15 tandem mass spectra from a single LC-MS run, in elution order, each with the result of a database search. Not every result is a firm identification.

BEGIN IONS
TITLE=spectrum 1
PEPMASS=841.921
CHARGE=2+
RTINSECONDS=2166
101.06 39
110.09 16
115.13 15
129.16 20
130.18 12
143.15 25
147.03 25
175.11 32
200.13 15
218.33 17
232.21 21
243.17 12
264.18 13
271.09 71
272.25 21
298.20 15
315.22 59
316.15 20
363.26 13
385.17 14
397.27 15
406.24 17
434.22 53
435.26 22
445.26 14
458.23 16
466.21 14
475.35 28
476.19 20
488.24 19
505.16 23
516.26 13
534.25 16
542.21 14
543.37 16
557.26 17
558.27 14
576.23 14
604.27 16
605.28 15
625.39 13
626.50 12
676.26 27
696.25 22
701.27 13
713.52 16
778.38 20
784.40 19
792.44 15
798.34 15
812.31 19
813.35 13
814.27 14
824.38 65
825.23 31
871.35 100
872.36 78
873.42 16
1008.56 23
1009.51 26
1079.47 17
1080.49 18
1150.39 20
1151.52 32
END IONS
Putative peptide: AAQYVAAHPGE(+14.02)VC(+57.02)PAK (confidence 85%); else none of these (confidence 15%)
Modifications: methylation on E11 and carbamidomethylation on C13; Stretches of unproven order: P9-V12
Fragment assignments: imm H 110.09 | a2 115.13 | y1-18 129.16 | b2 143.15 | y1 147.03 | y2-18 200.13 | y2 218.33 | a3 243.17 | b3 271.09 | y3-17 298.20 | y3 315.22 | a4 406.24 | b4 434.22 | y4-17 458.23 | y4 475.35 | a5 or y9^2+ 505.16 | b5-17 516.26 | y5-17 557.26 | a6 or y11^2+ 576.23 | b6 604.27 | y12^2+ 625.39 | b8 812.31 | y8 871.35 | y9 1008.56 | y10 1079.47 | y11 1150.39

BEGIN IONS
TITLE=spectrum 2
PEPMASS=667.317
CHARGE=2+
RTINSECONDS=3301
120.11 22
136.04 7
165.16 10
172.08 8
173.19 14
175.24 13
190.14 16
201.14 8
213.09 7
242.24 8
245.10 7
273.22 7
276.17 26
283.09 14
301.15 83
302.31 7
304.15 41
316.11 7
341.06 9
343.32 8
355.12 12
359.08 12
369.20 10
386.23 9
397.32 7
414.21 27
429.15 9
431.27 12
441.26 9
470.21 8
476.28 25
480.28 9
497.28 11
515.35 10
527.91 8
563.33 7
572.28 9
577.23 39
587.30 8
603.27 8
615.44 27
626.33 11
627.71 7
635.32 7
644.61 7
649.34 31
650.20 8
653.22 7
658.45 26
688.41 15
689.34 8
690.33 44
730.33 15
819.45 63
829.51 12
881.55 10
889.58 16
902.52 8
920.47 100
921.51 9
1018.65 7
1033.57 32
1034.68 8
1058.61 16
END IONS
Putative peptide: N(+0.98)GQLTELTGDER (confidence 95%)
Modifications: deamidation on N1; Stretches of unproven order: N1-G2, G9-D10
Fragment assignments: b2 173.19 | y1 175.24 | a3 273.22 | b3-18 283.09 | b3 301.15 | y2 304.15 | a4 386.23 | b4-17 397.32 | b4 414.21 | y4 476.28 | b5-18 497.28 | b5 515.35 | y5 577.23 | b6-18 626.33 | prec-18^2+ 658.45 | y6 690.33 | y7 819.45 | y8-18 902.52 | y8 920.47 | y8 iso1 921.51 | y9 1033.57 | y9 iso1 1034.68

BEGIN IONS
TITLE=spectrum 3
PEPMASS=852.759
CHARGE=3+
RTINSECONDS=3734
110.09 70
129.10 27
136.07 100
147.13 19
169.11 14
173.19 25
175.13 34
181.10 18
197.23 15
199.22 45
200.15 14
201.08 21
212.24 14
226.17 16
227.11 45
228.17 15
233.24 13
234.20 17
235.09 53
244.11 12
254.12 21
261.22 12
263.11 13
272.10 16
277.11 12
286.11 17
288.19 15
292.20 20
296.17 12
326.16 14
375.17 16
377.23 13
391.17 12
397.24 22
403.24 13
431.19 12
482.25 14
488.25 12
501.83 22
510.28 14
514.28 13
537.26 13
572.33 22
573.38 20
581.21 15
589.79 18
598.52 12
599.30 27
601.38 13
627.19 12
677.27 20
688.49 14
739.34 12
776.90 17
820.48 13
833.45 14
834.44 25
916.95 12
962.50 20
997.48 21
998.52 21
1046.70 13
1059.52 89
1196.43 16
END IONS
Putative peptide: (+26.02)-INHGDNPLDASTVHPEAYPVVER (confidence 85%); else none of these (confidence 15%)
Modifications: an acetaldehyde adduct on the N-terminus; Stretches of unproven order: I1-N2, G4-D5, P7-D9, S11-V13, A17-Y18, P19-V20, V21-E22
Fragment assignments: imm H 110.09 | imm Y 136.07 | y1 175.13 | a2 226.17 | b2 254.12 | y2-18 286.11 | b3 391.17 | y3 403.24 | b4-17 431.19 | b9^2+ 501.83 | b10^2+ 537.26 | b11^2+ or y5-18 581.21 | y5 599.30 | b6 677.27 | y7 833.45 | y8 962.50 | y18^2+ 997.48 | y9 1059.52 | y10 1196.43

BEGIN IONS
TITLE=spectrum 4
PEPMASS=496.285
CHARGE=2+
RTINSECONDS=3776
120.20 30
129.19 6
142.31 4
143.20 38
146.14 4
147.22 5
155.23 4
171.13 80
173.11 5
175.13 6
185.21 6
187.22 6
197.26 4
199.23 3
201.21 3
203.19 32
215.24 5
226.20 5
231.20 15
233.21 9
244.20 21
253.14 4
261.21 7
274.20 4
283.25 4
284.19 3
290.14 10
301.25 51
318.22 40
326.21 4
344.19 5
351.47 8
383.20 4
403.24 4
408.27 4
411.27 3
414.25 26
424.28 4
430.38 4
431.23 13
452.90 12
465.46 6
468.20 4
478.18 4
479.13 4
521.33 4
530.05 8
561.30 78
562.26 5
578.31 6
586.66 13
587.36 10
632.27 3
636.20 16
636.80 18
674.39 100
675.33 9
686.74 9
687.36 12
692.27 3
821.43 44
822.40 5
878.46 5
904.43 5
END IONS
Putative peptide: (+26.02)-SGFIFIGPK (confidence 80%); else none of these (confidence 20%)
Fragment assignments: imm F 120.20 | y1-18 129.19 | a2 143.20 | y1 147.22 | b2 171.13 | y2-18 226.20 | y2 244.20 | y3-18 283.25 | a3 290.14 | y3 301.25 | b3 318.22 | a4 403.24 | y7^2+ 411.27 | y4 414.25 | b4 431.23 | y5 561.30 | y5 iso1 562.26 | b5 578.31 | y6 674.39 | y6 iso1 675.33 | y7 821.43 | y7 iso1 822.40 | y8 878.46

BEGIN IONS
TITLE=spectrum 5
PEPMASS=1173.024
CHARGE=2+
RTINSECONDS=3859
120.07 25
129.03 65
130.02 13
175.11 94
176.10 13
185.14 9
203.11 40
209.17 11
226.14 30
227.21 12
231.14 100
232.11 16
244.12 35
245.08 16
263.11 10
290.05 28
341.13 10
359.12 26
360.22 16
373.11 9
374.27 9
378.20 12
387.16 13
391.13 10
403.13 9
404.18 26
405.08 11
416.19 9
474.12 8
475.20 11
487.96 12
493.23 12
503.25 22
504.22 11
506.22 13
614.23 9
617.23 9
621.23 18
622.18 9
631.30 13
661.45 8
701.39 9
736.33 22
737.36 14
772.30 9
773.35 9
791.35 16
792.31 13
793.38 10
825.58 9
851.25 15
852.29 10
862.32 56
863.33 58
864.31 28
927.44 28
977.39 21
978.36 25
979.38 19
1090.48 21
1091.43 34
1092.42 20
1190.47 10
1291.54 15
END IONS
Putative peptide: TEFDKDN(+0.98)GFTVLDAC(+57.02)QVNDR (confidence 80%); else TEFDKDNGFTVLDAC(+57.02)Q(+0.98)VNDR (confidence 5%); else none of these (confidence 15%)
Same sequence; the site is what is uncertain.
Fragment assignments, taking the likeliest candidate: imm F 120.07 | y1 175.11 | a2 203.11 | b2 231.14 | y2 290.05 | b3 378.20 | y3-17 387.16 | y3 404.18 | b4-18 475.20 | b4 493.23 | y4 503.25 | y5-17 614.23 | b5 621.23 | b5 iso1 622.18 | y5 631.30 | b6 736.33 | y6 791.35 | b7 851.25 | b7 iso1 852.29 | y7 862.32 | y15^2+ 863.33 | y8 977.39 | y9 1090.48

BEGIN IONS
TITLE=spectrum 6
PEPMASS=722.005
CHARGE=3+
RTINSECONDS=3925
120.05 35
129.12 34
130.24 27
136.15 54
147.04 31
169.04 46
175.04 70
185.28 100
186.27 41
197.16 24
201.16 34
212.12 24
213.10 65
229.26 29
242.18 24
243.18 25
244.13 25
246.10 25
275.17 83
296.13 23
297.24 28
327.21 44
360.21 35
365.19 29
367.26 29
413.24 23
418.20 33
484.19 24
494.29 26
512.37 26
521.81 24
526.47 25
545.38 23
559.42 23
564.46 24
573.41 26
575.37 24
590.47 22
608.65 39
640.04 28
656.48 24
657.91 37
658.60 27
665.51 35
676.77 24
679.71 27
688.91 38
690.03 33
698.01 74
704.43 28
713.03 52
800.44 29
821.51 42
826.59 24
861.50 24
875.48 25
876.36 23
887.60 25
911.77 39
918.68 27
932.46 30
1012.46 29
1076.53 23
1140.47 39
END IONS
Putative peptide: IVEALENPGGFYQHNGM(+15.99)DR at M+1 (confidence 70%); else none of these (confidence 30%)
Fragment assignments: imm F 120.05 | imm Y 136.15 | y1 175.04 | a2 185.28 | b2 213.10 | b4 413.24 | y4 494.29 | b5 526.47 | b11^2+ 564.46 | y12^2+ 698.01 | b15-18^2+ 826.59 | y16^2+ 911.77

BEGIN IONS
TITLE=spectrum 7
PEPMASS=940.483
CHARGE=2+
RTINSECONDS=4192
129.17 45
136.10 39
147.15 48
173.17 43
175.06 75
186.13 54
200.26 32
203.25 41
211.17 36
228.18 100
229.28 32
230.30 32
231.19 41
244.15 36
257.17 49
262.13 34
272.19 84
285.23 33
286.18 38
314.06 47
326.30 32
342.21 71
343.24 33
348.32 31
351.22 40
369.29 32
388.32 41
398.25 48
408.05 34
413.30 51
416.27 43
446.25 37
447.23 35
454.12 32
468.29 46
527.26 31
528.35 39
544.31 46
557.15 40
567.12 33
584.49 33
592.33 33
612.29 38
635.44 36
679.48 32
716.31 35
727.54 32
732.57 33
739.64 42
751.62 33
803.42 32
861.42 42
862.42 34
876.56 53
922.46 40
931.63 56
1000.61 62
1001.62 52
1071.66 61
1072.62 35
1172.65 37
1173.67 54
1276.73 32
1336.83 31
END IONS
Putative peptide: VQNAMYTASQQIQQIR at M+1 (confidence 98%)
Modifications: none; Stretches of unproven order: V1-Q2, M5-Y6, S9-Q13, Q14-I15
Fragment assignments: imm Y 136.10 | y1 175.06 | a2 200.26 | b2-17 211.17 | b2 228.18 | b3 342.21 | y3-18 398.25 | b4 413.30 | y3 416.27 | b5 or y4 544.31 | b8-18 861.42 | y8 1000.61 | y9 1071.66 | y9 iso1 1072.62 | y10 1172.65

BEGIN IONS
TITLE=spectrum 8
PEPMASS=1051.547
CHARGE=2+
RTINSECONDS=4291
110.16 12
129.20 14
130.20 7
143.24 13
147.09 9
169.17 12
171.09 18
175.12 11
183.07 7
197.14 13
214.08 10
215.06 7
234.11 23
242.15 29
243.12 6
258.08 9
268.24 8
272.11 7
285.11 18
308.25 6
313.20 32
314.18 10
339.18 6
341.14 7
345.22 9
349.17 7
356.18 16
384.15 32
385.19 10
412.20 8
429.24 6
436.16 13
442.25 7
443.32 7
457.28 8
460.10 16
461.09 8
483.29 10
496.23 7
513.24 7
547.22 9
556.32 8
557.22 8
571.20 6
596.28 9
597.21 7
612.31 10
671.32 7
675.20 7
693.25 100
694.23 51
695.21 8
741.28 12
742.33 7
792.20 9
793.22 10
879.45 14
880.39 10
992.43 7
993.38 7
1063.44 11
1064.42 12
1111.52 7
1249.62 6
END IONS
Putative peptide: AVAAAVEELK(+57.02)ALSVPC(+57.02)SDSK (confidence 70%); else none of these (confidence 30%)
Fragment assignments: y1 147.09 | b2 171.09 | a3 214.08 | y2 234.11 | b3 242.15 | a4 285.11 | b4 313.20 | y3 349.17 | a5 356.18 | b5 384.15 | b5 iso1 385.19 | y4 436.16 | b6 483.29 | y5 596.28 | b7 612.31 | y6-18 675.20 | y6 693.25 | y6 iso1 694.23 | b8 741.28 | b8 iso1 742.33 | y7 792.20 | y8 879.45 | y9 992.43 | y10 1063.44

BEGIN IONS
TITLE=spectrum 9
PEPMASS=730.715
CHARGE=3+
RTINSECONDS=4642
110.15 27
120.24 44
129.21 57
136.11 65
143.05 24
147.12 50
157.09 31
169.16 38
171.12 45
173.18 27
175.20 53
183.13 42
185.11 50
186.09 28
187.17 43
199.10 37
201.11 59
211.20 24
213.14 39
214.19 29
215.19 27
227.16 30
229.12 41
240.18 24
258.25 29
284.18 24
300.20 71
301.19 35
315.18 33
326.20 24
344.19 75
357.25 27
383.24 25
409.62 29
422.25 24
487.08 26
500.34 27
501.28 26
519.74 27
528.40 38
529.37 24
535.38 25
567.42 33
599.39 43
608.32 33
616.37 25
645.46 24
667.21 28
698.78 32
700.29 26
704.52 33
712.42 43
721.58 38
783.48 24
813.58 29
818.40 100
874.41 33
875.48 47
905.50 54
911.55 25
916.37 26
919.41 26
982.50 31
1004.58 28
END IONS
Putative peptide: TTPSIIAYTQDGETLVGQPAK (confidence 90%)
Modifications: none; Stretches of unproven order: T1-P3, S4-E13, V16-G17, P19-A20
Fragment assignments: imm Y 136.11 | y1 147.12 | a2 175.20 | b2-18 185.11 | b3 300.20 | y3 315.18 | y6 599.39 | y7 712.42 | y8 813.58 | b17^2+ 874.41

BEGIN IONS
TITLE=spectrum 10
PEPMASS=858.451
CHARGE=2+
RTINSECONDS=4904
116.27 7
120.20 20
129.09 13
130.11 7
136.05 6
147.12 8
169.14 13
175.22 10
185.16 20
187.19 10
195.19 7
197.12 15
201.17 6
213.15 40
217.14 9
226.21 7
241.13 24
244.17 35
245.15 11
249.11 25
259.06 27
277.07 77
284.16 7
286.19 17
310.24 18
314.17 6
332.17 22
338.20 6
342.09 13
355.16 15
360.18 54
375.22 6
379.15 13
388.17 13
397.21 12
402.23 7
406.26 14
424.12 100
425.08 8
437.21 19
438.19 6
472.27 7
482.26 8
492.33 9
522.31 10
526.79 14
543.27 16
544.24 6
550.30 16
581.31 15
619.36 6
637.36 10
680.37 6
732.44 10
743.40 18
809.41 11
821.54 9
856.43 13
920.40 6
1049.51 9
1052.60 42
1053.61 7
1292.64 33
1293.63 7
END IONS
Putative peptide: M(+15.99)EFPE(+14.02)PVISIAVEPK (confidence 90%)
Modifications: oxidation on M1 and methylation on E5; Stretches of unproven order: M1-E2, P4-E5, P6-V7, S9-I10, V12-E13
Fragment assignments: imm F 120.20 | y1-18 129.09 | y1 147.12 | y2-18 226.21 | y2 244.17 | a2 249.11 | b2-18 259.06 | b2 277.07 | y3-18 355.16 | b3-18 406.26 | b3 424.12 | b3 iso1 425.08 | y4 472.27 | y10^2+ 526.79 | y5 543.27 | y5 iso1 544.24 | y7 743.40 | y8 856.43 | y10 1052.60 | y10 iso1 1053.61 | y12 1292.64 | y12 iso1 1293.63

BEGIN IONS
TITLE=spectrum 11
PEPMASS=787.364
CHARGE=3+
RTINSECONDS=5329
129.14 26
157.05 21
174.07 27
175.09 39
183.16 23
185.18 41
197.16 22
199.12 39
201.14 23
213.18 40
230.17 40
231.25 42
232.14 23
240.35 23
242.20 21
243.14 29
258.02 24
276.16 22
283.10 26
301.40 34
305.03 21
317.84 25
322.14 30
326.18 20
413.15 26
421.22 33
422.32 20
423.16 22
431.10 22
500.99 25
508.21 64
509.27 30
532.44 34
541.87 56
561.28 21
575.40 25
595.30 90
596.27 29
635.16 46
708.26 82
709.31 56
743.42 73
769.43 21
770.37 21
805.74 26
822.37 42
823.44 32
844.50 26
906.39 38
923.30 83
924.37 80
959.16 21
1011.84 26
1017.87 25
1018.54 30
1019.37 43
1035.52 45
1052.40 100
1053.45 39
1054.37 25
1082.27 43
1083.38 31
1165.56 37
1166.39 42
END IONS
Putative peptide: M(+15.99)KDDEW(+31.99)NDIIETNLSSVFR (confidence 40%); else M(+15.99)KDDEW(+31.99)NDILETNLSSVFR (confidence 40%); else none of these (confidence 20%)
These differ only by I and L, which have the same mass.
Fragment assignments, taking the likeliest candidate: y1-18 157.05 | y1 175.09 | b2-18 258.02 | b2 276.16 | y2-17 305.03 | y2 322.14 | y3 421.22 | y4 508.21 | y4 iso1 509.27 | b8^2+ 541.87 | y5 595.30 | y5 iso1 596.27 | b5 635.16 | y6 708.26 | y7 822.37 | y8 923.30 | y9 1052.40 | y9 iso1 1053.45 | b8 1082.27 | b8 iso1 1083.38 | y10 1165.56

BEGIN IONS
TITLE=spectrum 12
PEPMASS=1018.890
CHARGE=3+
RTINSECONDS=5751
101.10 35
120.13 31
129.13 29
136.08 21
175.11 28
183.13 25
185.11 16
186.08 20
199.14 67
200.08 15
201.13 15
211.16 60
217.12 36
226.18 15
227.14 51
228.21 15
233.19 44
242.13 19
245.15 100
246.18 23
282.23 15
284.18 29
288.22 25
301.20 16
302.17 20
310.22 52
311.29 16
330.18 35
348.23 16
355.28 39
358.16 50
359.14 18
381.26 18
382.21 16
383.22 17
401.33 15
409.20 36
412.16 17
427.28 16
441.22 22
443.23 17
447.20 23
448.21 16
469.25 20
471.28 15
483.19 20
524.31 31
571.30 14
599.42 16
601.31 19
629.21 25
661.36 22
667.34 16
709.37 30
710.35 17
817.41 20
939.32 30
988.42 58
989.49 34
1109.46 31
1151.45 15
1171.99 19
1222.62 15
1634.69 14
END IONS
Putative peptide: LLQPFIPLVVDGKPWQAYPTETIASNR at M+1 (confidence 90%)
Modifications: none; Stretches of unproven order: P4-F5, P7-K13, P14-Q16, P19-E21, T22-I23, A24-N26
Fragment assignments: imm F 120.13 | imm Y 136.08 | y1 175.11 | a2 199.14 | b2 227.14 | b3 355.28 | y3-18 358.16 | y4 447.20 | a5 571.30 | b5 599.42 | y6 661.36 | y14^2+ 817.41 | y9 988.42 | y9 iso1 989.49 | y10 1151.45 | y21^2+ 1171.99 | y11 1222.62

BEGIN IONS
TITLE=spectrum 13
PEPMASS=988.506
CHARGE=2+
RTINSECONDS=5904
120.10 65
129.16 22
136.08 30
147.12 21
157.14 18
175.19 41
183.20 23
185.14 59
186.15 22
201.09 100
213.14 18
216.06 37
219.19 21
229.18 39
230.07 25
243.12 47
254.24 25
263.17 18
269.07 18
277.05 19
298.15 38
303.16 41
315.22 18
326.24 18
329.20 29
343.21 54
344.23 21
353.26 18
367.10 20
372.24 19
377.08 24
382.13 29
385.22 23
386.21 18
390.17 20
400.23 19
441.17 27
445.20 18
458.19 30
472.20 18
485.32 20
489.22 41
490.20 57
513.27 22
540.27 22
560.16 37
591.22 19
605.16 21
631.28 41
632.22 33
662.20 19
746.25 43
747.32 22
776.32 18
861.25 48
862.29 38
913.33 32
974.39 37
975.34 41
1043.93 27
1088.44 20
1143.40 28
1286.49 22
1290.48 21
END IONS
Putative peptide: IAISQLDM(+15.99)LLDDAAWQR at M+1 (confidence 99%)
Modifications: oxidation on M8; Stretches of unproven order: I1-A2, L6-L9
Fragment assignments: a2 or y1-18 157.14 | y1 175.19 | b2 185.14 | b3 298.15 | y2 303.16 | b4-18 367.10 | b4 385.22 | y3-17 472.20 | a5 485.32 | y3 489.22 | b5 513.27 | y4 560.16 | y5 631.28 | y6 746.25 | y6 iso1 747.32 | y7 861.25 | y8 974.39

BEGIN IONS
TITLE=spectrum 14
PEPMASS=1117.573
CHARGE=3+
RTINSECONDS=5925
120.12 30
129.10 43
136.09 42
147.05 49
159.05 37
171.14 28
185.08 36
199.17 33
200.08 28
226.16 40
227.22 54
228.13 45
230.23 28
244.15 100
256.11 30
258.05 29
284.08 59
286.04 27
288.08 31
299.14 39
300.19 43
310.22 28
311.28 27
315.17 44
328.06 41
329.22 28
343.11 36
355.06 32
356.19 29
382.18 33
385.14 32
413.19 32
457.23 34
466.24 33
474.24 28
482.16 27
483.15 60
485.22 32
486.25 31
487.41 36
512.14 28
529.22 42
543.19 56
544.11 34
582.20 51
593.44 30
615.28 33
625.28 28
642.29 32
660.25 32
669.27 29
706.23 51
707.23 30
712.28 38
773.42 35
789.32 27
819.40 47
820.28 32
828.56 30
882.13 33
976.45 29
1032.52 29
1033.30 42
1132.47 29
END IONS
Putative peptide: WTSTAIITQPDAAQVATYTN(+0.98)ALNVLYGGNAPK (confidence 25%); else WTSTAIITQPDAAQ(+0.98)VATYTNALNVLYGGNAPK (confidence 20%); else WTSTAIITQ(+0.98)PDAAQVATYTNALNVLYGGNAPK (confidence 15%); else WTSTAIITQPDAAQVATYTNALN(+0.98)VLYGGNAPK (confidence 10%); else none of these (confidence 30%)
Same sequence; the site is what is uncertain.
Fragment assignments, taking the likeliest candidate: y1-18 129.10 | imm Y 136.09 | y1 147.05 | imm W 159.05 | y2-18 226.16 | y2 244.15 | b2 288.08 | y3 315.17 | y5 486.25 | b5-18 529.22 | y6 543.19 | b6-18 642.29 | b6 660.25 | y7 706.23 | y7 iso1 707.23 | b7 773.42 | y8 819.40 | y8 iso1 820.28 | y10 1032.52 | y20^2+ 1033.30

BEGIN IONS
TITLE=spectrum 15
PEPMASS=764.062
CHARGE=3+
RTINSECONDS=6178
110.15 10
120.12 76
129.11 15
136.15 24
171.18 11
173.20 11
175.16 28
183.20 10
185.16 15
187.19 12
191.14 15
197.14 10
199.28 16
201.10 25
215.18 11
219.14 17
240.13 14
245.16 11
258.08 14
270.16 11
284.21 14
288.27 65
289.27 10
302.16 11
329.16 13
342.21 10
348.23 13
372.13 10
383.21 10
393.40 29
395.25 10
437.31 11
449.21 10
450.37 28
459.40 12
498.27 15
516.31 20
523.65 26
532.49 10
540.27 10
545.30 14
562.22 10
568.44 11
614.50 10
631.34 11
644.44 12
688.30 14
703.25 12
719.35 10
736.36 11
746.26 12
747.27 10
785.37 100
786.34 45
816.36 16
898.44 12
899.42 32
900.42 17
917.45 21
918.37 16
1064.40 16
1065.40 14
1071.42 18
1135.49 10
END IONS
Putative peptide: (+26.02)-IREDYLTFAEQLPGDLDIR (confidence 65%); else none of these (confidence 35%)
Fragment assignments: imm F 120.12 | imm Y 136.15 | y1 175.16 | y2-18 270.16 | y2 288.27 | y7^2+ 393.40 | b7^2+ 459.40 | y4-18 498.27 | y4 516.31 | b4 540.27 | b9^2+ 568.44 | y5 631.34 | y6 688.30 | b5 703.25 | y7 785.37 | y7 iso1 786.34 | b6 816.36 | y8 898.44 | b7-18 899.42 | b7 917.45 | b7 iso1 918.37 | b9 1135.49

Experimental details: The biological material was derived from Salmonella phage SPN3US. Sample details: material: cells; medium: M9CA medium with glucose. Cleavage enzyme: trypsin. Measurements were performed with Orbitrap Fusion Lumos as the instrument. Fragment masses are of low resolution, good to about 0.5 m/z.